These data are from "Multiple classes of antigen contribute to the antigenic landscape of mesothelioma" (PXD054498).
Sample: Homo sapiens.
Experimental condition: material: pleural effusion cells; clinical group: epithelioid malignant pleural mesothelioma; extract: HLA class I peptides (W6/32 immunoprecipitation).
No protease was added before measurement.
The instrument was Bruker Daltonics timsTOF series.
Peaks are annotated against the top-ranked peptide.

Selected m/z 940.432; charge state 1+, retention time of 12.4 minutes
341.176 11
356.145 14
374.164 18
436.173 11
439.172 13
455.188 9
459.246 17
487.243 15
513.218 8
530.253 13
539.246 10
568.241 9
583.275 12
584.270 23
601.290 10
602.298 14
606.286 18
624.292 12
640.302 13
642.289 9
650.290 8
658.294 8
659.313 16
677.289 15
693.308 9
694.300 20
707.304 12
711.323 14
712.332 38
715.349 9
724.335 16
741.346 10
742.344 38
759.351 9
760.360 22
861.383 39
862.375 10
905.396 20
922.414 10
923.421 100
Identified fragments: 356.15 -> b4-H2O | 374.16 -> b4 | 436.17 -> y4-H2O | 459.25 -> a5 | 487.24 -> b5 | 583.28 -> b6-H2O | 584.27 -> b6-NH3 | 601.29 -> b6 | 606.29 -> y6-H2O | 624.29 -> y6 | 640.30 -> b7-H2O | 658.29 -> b7 | 693.31 -> y7-H2O | 694.30 -> y7-NH3 | 711.32 -> y7 | 741.35 -> b8-H2O | 742.34 -> b8-NH3 | 759.35 -> b8 | 922.41 -> precursor-H2O | 923.42 -> precursor-NH3
Matches:
1. TQSGINGTY (99%)
Mods: none
Monoisotopic mass: 939.4298 Da
Intensity explained: 56%
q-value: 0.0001
Source protein: Grancalcin (GCA, P28676)
Residues: 78-86